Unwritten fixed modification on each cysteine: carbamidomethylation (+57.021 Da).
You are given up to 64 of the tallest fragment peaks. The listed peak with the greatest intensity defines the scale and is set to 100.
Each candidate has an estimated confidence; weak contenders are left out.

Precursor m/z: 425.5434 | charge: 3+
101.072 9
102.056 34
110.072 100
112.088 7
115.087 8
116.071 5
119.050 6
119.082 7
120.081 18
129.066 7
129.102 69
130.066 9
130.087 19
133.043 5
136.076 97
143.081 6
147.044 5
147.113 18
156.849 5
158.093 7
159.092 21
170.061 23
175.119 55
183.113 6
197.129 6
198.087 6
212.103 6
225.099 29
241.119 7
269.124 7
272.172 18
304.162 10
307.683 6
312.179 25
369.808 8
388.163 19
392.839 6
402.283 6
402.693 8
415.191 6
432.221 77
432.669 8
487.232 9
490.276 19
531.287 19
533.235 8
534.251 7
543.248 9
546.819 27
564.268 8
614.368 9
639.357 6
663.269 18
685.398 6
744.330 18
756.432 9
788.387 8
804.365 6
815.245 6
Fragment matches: 175.119 y1+ +R; 304.162 y2+ +E; 432.221 y3+ +Q; 531.287 y4+ +V; 788.387 y6+ +QE; 388.163 b3+ +YSH; 487.232 b4+ +V; 744.330 b6+ +QE; 158.093 y1-NH3+; 415.191 y3-NH3+; 225.099 int(SH); 101.072 imm Q; 102.056 imm E; 110.072 imm H; 112.088 imm R-NH3; 136.076 imm Y
Likeliest peptide: YSHVQEVQER (very high)
Chemical formula: C54H83N17O19; Monoisotopic mass: 1273.6051 Da; Mass error: +2.6 ppm; Share of listed intensity explained: 50%; Cleavages seen: 6 of 9; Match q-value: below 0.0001; Measured neutral mass: 1273.608 Da; Stretches of unproven order: Y1-H3, Q5-E6

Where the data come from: Species in the dataset: Homo sapiens and Mus musculus. The sample: material: iPSC-derived cardiomyocytes; time: day 39 of differentiation; extract: mitochondria-enriched protein extract. The proteins had been digested by trypsin. Acquired on Q Exactive.